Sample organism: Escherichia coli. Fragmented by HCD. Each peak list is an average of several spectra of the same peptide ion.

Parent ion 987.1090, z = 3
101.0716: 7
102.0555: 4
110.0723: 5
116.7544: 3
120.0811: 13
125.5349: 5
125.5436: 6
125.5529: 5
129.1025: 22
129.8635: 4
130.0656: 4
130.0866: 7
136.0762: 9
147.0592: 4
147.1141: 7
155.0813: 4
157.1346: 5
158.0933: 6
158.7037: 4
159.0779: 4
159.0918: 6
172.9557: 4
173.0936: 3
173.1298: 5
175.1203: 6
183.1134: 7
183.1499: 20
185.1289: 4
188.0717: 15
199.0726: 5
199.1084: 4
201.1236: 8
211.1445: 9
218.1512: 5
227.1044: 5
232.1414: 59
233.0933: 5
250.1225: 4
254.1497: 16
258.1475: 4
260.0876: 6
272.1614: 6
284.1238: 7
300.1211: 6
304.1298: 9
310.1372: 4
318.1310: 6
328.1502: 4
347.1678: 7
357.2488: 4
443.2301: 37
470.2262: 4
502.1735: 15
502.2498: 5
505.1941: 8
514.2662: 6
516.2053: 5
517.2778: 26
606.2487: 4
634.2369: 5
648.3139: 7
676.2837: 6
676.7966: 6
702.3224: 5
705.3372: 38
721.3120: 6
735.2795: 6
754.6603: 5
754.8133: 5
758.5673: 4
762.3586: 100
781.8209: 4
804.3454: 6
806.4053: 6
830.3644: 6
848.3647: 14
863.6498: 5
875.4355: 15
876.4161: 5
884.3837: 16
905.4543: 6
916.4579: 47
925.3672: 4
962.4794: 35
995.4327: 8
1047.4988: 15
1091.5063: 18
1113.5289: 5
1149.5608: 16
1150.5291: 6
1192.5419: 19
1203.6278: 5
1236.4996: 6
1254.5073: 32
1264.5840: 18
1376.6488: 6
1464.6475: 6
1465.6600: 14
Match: TPEYDELFSGD[Methylthio]PIWATESIGGMGLDGR (prob. 0.99)
PTMs: methylthio (MMTS) blocking on D11
Formula: C129H191N31O45S2
Theoretical neutral mass: 2958.3052 Da
Intensity explained: 55%
Source protein: Formate acetyltransferase 1 (pflB, P09373)
Protein positions: 321-347
What each peak is:
| m/z | ion |
|---|---|
| 102.0555 | imm E |
| 120.0811 | imm F |
| 136.0762 | imm Y |
| 155.0813 | int AT-H2O |
| 158.0933 | y1-NH3 |
| 159.0918 | imm W |
| 173.0936 | int AT |
| 173.1298 | int SI-CO |
| 175.1203 | y1 |
| 183.1134 | int SI-H2O |
| 183.1499 | int PI-CO |
| 199.1084 | b2 |
| 201.1236 | int SI |
| 211.1445 | int PI |
| 227.1044 | int PE |
| 232.1414 | y2 |
| 258.1475 | int SIG |
| 300.1211 | int TES-H2O |
| 310.1372 | b3-H2O |
| 318.1310 | int TES |
| 328.1502 | b3 |
| 347.1678 | y3 |
| 443.2301 | y4-NH3 |
| 505.1941 | int PEYD |
| 517.2778 | y5 |
| 606.2487 | b5 |
| 634.2369 | int PEYDE |
| 648.3139 | y6 |
| 705.3372 | y7 |
| 735.2795 | b6 |
| 762.3586 | y8 |
| 830.3644 | b7-H2O |
| 848.3647 | b7 |
| 875.4355 | y9 |
| 962.4794 | y10 |
| 995.4327 | b8 |
| 1047.4988 | y20-H2O++ |
| 1091.5063 | y11 |
| 1192.5419 | y12 |